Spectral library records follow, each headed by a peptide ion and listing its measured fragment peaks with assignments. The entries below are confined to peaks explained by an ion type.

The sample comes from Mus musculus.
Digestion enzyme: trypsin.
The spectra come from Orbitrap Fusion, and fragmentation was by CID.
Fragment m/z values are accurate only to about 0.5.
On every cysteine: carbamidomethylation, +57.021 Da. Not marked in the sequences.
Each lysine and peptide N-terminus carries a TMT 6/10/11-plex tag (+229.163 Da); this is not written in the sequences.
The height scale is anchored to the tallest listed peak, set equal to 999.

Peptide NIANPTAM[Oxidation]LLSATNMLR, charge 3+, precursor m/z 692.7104
<peaks>
530.01 | 999 = b8++
586.65 | 893 = b9++
642.84 | 824 = b10++
895.39 | 794 = b15++
792.59 | 539 = y7
634.42 | 386 = y5
905.56 | 360 = y8
772.77 | 348 = b13++
705.49 | 306 = y6
793.57 | 288 = y7 iso1
577.53 | 253 = b9-H2O++
713.16 | 229 = b12-H2O++
533.42 | 214 = y4
706.58 | 163 = y6 iso1
951.47 | 153 = b16++
906.68 | 138 = y8 iso1
520.92 | 121 = b8-H2O++
1058.76 | 110 = b8
911.56 | 109 = b7
419.44 | 84 = y3
583.70 | 83 = y10++
</peaks>
Chance of being right: 0.99